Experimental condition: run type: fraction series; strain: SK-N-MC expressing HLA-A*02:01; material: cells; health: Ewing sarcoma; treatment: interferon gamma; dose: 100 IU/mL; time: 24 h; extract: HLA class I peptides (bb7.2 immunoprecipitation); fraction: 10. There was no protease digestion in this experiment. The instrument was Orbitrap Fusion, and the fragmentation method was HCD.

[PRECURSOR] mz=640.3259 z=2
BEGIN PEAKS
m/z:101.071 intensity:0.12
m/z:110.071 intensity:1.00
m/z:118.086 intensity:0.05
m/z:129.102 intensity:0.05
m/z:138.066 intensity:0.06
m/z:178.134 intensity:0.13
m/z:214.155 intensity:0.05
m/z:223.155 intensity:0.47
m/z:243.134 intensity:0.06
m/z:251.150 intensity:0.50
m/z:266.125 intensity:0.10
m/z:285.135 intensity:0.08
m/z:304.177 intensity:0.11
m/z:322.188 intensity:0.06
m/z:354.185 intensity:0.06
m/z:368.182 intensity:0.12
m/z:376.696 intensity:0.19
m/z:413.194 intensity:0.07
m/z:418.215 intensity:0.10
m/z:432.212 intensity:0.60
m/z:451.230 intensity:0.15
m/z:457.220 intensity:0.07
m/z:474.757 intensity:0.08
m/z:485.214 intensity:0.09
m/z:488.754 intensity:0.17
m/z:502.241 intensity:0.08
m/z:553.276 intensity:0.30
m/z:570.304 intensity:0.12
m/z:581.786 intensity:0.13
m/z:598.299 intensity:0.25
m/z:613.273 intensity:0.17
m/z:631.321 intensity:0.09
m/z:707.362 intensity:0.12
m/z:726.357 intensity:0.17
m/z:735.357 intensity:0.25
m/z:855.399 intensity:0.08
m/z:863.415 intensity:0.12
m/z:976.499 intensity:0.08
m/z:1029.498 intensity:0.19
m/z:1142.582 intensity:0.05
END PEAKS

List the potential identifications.
1) HLAEFHQIEGV (confidence 0.99)

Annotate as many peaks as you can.
101.07 → Imm-Q
110.07 → Imm-H
118.09 → y1
223.16 → a2
243.13 → int. IE
251.15 → b2
266.13 → int. HQ
285.14 → int. FH
304.18 → b3-H2O
322.19 → b3
368.18 → b6++
413.19 → int. FHQ
432.21 → b7++
451.23 → b4
485.21 → int. AEFH
488.75 → b8++
553.28 → b9++
570.30 → a5
581.79 → b10++
598.30 → b5
631.32 → precursor-H2O++
707.36 → a6
735.36 → b6
863.42 → b7
976.50 → b8
1029.50 → y9
1142.58 → y10

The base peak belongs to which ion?
The annotation at m/z 110.071 is Imm-H, which stands for the immonium ion of histidine.